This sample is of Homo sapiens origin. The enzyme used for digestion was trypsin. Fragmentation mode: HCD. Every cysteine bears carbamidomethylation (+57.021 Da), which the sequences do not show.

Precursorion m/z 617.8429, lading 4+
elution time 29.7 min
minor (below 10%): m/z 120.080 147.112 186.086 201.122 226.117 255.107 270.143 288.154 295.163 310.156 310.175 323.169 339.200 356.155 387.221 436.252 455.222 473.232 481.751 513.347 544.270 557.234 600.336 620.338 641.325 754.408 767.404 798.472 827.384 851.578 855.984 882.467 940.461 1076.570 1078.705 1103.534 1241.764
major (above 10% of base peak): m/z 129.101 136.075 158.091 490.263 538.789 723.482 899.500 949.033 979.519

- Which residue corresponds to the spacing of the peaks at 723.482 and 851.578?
  The two peaks differ by 128.096; this matches lysine (K), residue mass 128.095.

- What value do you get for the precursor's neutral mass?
  Take the m/z, subtract 1.00728, multiply what remains by 4, and you get 2467.342 Da.

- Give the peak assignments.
  513.347 [y4], 723.482 [y6 +PI], 851.578 [y7 +K], 1078.705 [y9 +NL], 1241.764 [y10 +Y], 798.472 [y11++ +K[+226.0776]], 855.984 [y12++ +D], 899.500 [y13++ +S], 949.033 [y14++ +V], 186.086 [b2 +NA], 473.232 [b5 +STV], 255.107 [b3-H2O], 356.155 [b4-H2O], 455.222 [b5-H2O], 158.091 [a2], 270.143 [STV-H2O internal], 288.154 [STV internal], 387.221 [STVV internal], 557.234 [SDK[+226.0776] internal], 136.075 [imm Y]

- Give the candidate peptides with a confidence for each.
  NASTVVVSDK[+226.0776]YNLKPIPLKR (90%)

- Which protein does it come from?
  Serine/threonine-protein phosphatase 1 regulatory subunit 10 (PPP1R10, Q96QC0), residues 226 to 245.

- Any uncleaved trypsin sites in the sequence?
  The count is 1, after K19.

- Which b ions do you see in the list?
  b2 and b5.